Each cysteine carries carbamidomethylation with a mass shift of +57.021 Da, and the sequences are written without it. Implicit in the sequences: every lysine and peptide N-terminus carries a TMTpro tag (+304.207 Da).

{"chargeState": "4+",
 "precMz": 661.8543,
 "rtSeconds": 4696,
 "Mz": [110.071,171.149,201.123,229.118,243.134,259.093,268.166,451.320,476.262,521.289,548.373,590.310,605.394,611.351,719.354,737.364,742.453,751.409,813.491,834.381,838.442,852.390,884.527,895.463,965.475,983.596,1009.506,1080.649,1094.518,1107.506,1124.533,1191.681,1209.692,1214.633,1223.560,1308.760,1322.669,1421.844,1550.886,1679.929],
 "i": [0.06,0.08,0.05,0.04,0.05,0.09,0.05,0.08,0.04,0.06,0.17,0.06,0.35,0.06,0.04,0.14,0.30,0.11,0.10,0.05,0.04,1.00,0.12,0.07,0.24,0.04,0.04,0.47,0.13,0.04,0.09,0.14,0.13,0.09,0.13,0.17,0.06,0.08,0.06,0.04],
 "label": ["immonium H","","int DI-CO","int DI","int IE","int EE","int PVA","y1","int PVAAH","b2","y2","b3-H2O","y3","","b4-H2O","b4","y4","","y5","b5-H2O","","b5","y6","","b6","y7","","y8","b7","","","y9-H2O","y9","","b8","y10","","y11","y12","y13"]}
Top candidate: DTSEDIEELVEPVAAHGPK - secure
Theoretical neutral mass: 2643.3889 Da
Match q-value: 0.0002
Source protein: 26S proteasome non-ATPase regulatory subunit 1 (Psmd1, O88761)
Location: 916-934
Measured neutral mass: 2643.388 Da

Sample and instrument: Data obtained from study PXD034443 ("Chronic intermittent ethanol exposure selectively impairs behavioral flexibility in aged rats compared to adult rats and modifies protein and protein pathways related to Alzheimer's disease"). Sample: Rattus norvegicus. Protease: trypsin. MS used: Q Exactive HF.